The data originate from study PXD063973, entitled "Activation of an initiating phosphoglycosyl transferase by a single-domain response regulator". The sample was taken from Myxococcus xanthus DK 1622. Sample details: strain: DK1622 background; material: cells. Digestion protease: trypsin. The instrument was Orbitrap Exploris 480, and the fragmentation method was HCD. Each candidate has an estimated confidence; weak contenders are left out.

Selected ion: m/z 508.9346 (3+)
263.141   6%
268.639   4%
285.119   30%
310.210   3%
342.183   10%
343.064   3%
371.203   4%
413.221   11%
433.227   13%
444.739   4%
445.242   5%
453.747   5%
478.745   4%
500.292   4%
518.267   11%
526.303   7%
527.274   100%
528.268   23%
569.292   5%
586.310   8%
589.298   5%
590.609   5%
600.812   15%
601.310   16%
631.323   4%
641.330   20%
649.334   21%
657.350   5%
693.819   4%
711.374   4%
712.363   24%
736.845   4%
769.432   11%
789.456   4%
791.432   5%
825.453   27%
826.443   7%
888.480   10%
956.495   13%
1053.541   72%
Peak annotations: 285.119: y2+ +HE | 413.221: y3+ +K | 526.303: y4+ +I | 641.330: y5+ +D | 712.363: y6+ +A | 825.453: y7+ +L | 956.495: y8+ +M | 478.745: y8++ | 1053.541: y9+ +P | 527.274: y9++ | 600.812: y10++ +F | 649.334: y11++ +P | 433.227: y11+++ | 518.267: y9-H2O++ | 342.183: internal PFP | 586.310: internal PFPML | 657.350: internal PFPMLA | 601.310: y10++ iso1
Rank 1: NLPFPMLADIKHE, probability 0.50; NLPFPMLADLKHE, probability 0.50
These differ only by I and L, which have the same mass.